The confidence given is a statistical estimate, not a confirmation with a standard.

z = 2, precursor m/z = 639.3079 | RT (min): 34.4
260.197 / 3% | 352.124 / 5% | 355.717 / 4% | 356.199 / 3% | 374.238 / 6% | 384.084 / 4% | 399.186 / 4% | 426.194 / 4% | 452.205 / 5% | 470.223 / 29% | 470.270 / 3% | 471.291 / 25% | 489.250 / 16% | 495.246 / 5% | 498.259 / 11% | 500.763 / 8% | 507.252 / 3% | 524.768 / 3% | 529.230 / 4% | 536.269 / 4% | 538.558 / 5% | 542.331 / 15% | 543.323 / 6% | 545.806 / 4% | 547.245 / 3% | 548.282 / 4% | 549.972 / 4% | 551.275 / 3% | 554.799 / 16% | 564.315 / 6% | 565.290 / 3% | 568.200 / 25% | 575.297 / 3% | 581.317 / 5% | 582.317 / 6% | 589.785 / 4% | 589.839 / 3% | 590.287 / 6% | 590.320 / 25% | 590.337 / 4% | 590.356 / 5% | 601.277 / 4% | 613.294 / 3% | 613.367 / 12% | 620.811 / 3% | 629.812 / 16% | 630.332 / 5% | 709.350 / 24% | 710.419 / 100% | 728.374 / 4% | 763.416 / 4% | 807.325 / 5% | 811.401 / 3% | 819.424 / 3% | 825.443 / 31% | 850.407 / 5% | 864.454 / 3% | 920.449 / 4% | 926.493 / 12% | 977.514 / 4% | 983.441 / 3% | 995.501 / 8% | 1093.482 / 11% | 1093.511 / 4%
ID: ALS(ph)TDPAAPNLK - 99%
Calculated monoisotopic mass: 1276.6064 Da | Intensity explained: 66% | Bond coverage: 9 of 11 | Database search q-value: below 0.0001 | Source protein: Talin-1 (TLN1, Q9Y490) | Location: 1321-1332 | Organism: Homo sapiens | Precursor neutral mass: 1276.601 Da
Peak assignments: y7+ 710.419, y8+ 825.443, b5-H3PO4+ 470.223, precursor-H3PO4++ 590.320, b5+ 568.200, y4+ 471.291, b8-H3PO4+ 709.350, y11-H3PO4++ 554.799, y5+ 542.331, y9+ 926.493, y6+ 613.367, y10+ 1093.482, y10-H3PO4++ 498.259, y10-H3PO4+ 995.501, y3+ 374.238, internal-PAAPNL 564.315, b3+ 352.124, b8+ 807.325, b10-H3PO4+ 920.449, y7++ 355.717, y10++ 547.245, y2+ 260.197

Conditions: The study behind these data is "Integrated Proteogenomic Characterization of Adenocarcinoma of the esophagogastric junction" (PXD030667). Sample: Homo sapiens. Proteins were subjected to digestion with trypsin. MS used: autoflex.